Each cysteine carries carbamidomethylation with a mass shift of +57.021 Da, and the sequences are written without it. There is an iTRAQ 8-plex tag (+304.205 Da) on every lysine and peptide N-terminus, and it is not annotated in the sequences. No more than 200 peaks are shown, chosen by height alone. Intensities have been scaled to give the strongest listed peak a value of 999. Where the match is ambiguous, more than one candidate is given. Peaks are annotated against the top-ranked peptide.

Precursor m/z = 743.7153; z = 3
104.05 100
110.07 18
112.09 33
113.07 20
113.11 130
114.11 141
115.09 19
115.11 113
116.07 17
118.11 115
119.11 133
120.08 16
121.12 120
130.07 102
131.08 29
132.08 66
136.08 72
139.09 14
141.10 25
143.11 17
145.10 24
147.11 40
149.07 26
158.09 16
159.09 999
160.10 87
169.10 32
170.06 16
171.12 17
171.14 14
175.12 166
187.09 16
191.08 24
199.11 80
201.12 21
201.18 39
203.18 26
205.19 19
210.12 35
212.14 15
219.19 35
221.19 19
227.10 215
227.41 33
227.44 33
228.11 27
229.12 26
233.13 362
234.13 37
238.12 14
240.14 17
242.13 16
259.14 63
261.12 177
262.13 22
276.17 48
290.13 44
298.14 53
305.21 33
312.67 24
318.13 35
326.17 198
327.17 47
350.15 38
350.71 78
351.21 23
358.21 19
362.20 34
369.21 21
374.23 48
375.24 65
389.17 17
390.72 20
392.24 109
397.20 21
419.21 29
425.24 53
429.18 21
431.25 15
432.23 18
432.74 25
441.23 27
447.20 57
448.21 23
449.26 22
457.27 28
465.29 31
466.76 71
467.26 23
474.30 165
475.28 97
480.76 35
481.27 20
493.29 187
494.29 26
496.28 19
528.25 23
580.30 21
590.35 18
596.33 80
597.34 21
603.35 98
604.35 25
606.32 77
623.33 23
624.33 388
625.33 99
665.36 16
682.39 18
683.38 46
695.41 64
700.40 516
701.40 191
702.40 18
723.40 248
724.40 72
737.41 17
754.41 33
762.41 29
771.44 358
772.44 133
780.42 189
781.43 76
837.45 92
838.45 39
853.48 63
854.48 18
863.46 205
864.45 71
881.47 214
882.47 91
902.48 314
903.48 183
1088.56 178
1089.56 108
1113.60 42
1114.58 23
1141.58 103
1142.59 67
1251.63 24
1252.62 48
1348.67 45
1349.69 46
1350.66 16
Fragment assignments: 175.12 -> y1+ | 276.17 -> y2+ | 375.24 -> y3+ | 474.30 -> y4+ | 603.35 -> y5+ | 700.40 -> y6+ | 350.71 -> y6++ | 771.44 -> y7+ | 902.48 -> y8+ | 1088.56 -> y9+ | 1251.63 -> y10+ | 1348.67 -> y11+ | 392.24 -> b1+ | 493.29 -> b2+ | 624.33 -> b3+ | 723.40 -> b4+ | 780.42 -> b5+ | 881.47 -> b6+ | 1141.58 -> b8+ | 158.09 -> y1-NH3+ | 259.14 -> y2-NH3+ | 358.21 -> y3-NH3+ | 457.27 -> y4-NH3+ | 682.39 -> y6-H2O+ | 683.38 -> y6-NH3+ | 754.41 -> y7-NH3+ | 475.28 -> b2-H2O+ | 606.32 -> b3-H2O+ | 762.41 -> b5-H2O+ | 863.46 -> b6-H2O+ | 465.29 -> a2+ | 596.33 -> a3+ | 695.41 -> a4+ | 853.48 -> a6+ | 141.10 -> AP-CO internal | 169.10 -> AP internal | 199.11 -> TP internal | 201.12 -> VT internal | 227.10 -> PE internal | 229.12 -> EV internal | 233.13 -> PY-CO internal | 261.12 -> PY internal | 290.13 -> WM-CO internal | 298.14 -> APE internal | 318.13 -> WM internal | 326.17 -> PEV internal | 350.15 -> YW internal | 389.17 -> WMA internal | 425.24 -> PEVV internal | 429.18 -> MAPE internal | 447.20 -> PYW internal | 104.05 -> imm(M) | 112.09 -> imm(R-NH3) | 136.08 -> imm(Y) | 159.09 -> imm(W) | 113.11 -> reporter ion | 114.11 -> reporter ion | 115.11 -> reporter ion | 118.11 -> reporter ion | 119.11 -> reporter ion | 121.12 -> reporter ion | 160.10 -> imm(W) iso1 | 228.11 -> PE internal iso1 | 234.13 -> PY-CO internal iso1 | 262.13 -> PY internal iso1 | 327.17 -> PEV internal iso1 | 351.21 -> y6++ iso1 | 448.21 -> PYW internal iso1 | 494.29 -> b2+ iso1 | 597.34 -> a3+ iso1 | 604.35 -> y5+ iso1 | 625.33 -> b3+ iso1 | 701.40 -> y6+ iso1 | 702.40 -> y6+ iso2 | 724.40 -> b4+ iso1 | 772.44 -> y7+ iso1 | 854.48 -> a6+ iso1 | 882.47 -> b6+ iso1 | 903.48 -> y8+ iso1 | 1089.56 -> y9+ iso1 | 1142.59 -> b8+ iso1
Top candidate: STMVGTPYWMAPEVVTR - very strong, 99%
Calculated monoisotopic mass: 2228.1277 Da; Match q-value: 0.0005; Precursor neutral mass: 2228.124 Da; Order not fixed by the main ion series: none

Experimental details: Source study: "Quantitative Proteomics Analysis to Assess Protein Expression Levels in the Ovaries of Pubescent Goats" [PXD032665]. Organism: Capra hircus. Recorded for this sample: strain: Anhui white goat; material: ovary; itraq mix: prepubertal and pubertal ovaries. Protease used: trypsin. Acquired on Q Exactive HF.